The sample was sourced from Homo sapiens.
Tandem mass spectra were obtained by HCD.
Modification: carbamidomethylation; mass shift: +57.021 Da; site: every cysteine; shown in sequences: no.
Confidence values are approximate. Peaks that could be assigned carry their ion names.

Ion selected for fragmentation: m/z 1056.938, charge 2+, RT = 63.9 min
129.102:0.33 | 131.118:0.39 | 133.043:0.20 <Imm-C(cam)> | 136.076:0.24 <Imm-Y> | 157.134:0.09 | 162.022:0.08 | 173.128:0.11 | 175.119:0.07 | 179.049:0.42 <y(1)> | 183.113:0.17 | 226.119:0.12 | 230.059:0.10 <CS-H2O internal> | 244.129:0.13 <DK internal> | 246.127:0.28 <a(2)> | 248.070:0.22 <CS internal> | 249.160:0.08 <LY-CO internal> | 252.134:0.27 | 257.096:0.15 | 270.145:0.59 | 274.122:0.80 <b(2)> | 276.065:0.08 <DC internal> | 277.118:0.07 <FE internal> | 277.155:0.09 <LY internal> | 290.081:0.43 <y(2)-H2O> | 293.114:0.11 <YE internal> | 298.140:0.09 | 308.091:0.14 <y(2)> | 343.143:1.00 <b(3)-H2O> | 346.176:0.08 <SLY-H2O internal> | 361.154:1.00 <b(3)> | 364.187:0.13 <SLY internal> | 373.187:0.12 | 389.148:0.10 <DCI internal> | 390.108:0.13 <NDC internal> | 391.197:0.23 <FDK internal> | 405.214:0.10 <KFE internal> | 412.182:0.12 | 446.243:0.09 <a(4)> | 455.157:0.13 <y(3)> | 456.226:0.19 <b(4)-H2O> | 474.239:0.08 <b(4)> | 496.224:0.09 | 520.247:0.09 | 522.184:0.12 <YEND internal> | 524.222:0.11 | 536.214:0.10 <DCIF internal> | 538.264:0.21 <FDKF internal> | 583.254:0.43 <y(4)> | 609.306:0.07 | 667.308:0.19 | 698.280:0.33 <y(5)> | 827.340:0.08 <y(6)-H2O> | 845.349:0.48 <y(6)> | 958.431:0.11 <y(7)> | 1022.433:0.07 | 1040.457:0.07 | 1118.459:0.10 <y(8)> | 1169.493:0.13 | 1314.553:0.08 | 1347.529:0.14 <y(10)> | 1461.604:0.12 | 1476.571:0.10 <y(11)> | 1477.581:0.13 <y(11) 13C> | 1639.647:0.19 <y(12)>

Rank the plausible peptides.
1. LCSLYENDCIFDKFEC (prob. 0.99)